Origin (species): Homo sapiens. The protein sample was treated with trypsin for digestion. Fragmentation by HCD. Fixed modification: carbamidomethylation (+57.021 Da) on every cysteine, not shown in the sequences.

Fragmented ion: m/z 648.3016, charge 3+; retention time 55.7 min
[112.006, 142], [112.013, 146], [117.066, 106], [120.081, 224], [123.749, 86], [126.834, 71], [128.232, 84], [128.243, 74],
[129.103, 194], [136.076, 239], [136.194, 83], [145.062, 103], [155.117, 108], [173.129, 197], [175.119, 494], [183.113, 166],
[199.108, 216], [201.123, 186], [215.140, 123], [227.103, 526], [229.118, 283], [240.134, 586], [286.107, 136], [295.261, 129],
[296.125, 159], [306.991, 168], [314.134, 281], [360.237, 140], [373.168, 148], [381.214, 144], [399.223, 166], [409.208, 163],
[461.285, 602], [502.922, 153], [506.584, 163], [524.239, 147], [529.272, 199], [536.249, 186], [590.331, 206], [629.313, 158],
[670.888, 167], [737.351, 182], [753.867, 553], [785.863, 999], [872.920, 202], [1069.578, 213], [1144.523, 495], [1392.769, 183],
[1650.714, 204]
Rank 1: GSLDPESIFEM[+15.9949]METGKR
Confidence: 0.60
Other possibilities: GSLDPESIFEMM[+15.9949]ETGKR, probability 0.35
The doubt is over which residue is modified.
Peak identities for the first candidate:
117.066 a2
120.081 F immonium
145.062 b2
173.129 int SL-CO
175.119 y1
183.113 int SL-H2O
199.108 int PE-CO
201.123 int SL
227.103 int PE
229.118 int LD
240.134 b3-H2O
360.237 y3
373.168 b4
461.285 y4
590.331 y5
629.313 y10++
737.351 y12++
753.867 y13-CH4SO++
785.863 y13++
1144.523 y9